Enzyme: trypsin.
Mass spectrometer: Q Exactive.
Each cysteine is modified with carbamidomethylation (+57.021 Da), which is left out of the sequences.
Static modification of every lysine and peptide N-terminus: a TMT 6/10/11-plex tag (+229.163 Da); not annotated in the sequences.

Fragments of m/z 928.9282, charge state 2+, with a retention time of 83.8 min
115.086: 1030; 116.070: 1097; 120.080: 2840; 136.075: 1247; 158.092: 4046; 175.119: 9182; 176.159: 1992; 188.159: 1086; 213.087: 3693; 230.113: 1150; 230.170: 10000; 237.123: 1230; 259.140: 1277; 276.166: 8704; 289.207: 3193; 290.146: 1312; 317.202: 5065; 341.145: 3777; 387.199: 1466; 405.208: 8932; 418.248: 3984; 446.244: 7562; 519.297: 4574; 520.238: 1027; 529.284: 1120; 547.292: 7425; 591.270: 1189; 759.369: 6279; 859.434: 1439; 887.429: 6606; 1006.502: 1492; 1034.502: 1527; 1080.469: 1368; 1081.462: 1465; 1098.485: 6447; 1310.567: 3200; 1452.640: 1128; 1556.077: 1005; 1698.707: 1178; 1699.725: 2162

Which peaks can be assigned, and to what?
mz,ion
175.119,y1 +R
276.166,y2 +T
405.208,y3 +E
520.238,y4 +D
591.270,y5 +A
1098.485,y9
1310.567,y11 +PD
317.202,b1 +S
446.244,b2 +E
547.292,b3 +T
759.369,b5 +PD
887.429,b6 +Q
1034.502,b7 +F
1452.640,b11
158.092,y1-NH3
259.140,y2-NH3
387.199,y3-H2O
1080.469,y9-H2O
1081.462,y9-NH3
529.284,b3-H2O
289.207,a1
418.248,a2
519.297,a3
859.434,a6
1006.502,a7
213.087,int PD
341.145,int PDQ
120.080,immonium F
230.170,cleaved tag

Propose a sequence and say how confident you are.
SETPDQFMTADETR [very high, 99%]

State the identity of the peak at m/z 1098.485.
m/z 1098.485 is y9: the last 9 residues (QFMTADETR), charge 1+.

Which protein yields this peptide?
CD44 antigen (CD44, P16070), residues 718 to 731.

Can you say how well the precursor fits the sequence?
Theoretical m/z = 928.9303, thus error = -2.3 ppm.